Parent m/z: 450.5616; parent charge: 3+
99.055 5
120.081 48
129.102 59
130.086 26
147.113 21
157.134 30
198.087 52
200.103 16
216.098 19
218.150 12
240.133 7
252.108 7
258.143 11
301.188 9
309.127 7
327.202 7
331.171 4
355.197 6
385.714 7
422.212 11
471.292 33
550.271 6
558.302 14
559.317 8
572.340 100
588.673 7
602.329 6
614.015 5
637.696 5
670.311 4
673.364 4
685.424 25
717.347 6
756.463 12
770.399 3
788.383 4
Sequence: NHGLQNQPWQK
Probability correct: 99%
Lower-ranked matches: n/a
Elemental formula: C59H88N20O17
Calculated mass: 1348.6636 Da
Matched intensity: 27%
Bond coverage: 6 of 10
Protein: Transcriptional repressor NF-X1 (Nfx1, B1AY10)
Position in protein: 95-105
Species: Mus musculus
Residues the ladder does not order: N1-H2, N6-Q7, P8-Q10
Marked peaks:
147.113  y1
558.302  y4
252.108  b2
309.127  b3
422.212  b4
550.271  b5
129.102  y1-H2O
130.086  y1-NH3
258.143  y2-NH3
Probably co-isolated: GSAITGPVAK [z=2] - b3 216.098, y2 218.150, y5 471.292, y6 572.340, y7 685.424, y8 756.463

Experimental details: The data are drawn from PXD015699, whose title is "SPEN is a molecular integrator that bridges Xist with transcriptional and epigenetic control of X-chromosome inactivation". Organism: Mus musculus. Experimental condition: material: nuclear extract; extract: GFP-trap immunoprecipitate. Proteolysis: trypsin. The peptide ions were fragmented by HCD; the mass spectrometer was Q Exactive HF-X.